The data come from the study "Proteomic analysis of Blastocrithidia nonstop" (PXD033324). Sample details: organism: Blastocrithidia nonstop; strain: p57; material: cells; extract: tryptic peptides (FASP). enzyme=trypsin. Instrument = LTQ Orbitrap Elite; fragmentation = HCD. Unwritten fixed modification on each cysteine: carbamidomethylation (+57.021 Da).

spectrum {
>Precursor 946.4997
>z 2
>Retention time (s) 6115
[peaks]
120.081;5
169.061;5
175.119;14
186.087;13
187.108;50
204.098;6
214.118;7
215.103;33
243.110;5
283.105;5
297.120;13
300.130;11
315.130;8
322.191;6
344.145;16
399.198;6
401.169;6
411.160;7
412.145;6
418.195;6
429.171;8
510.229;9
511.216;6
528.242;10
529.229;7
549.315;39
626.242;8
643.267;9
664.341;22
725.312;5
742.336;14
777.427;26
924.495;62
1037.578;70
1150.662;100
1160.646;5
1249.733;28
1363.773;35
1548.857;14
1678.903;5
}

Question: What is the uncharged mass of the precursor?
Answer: 1890.985 Da; that is (m/z − 1.00728) times 2.

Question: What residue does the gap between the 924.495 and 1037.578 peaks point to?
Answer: Spacing 113.083 -> leucine or isoleucine (L/I), residue mass 113.084.

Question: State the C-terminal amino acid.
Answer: Arginine [R].

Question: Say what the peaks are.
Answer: 120.081 is imm(F); 175.119 is y1; 186.087 is GQ internal; 187.108 is a2; 214.118 is NV internal; 215.103 is b2; 243.110 is QN internal; 297.120 is EGQ-H2O internal; 300.130 is GQN internal; 315.130 is EGQ internal; 322.191 is y2; 344.145 is b3; 399.198 is GQNV internal; 401.169 is b4; 429.171 is EGQN internal; 511.216 is b5-H2O; 529.229 is b5; 549.315 is y4; 626.242 is b6-NH3; 643.267 is b6; 664.341 is y5; 725.312 is b7-NH3; 742.336 is b7; 777.427 is y6; 924.495 is y7; 1037.578 is y8; 1150.662 is y9; 1249.733 is y10; 1363.773 is y11; 1548.857 is y13

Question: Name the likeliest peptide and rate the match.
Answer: DVEGQNVLLFIDNIFR
Confidence in the match: confident, 99%
Could also be: nothing close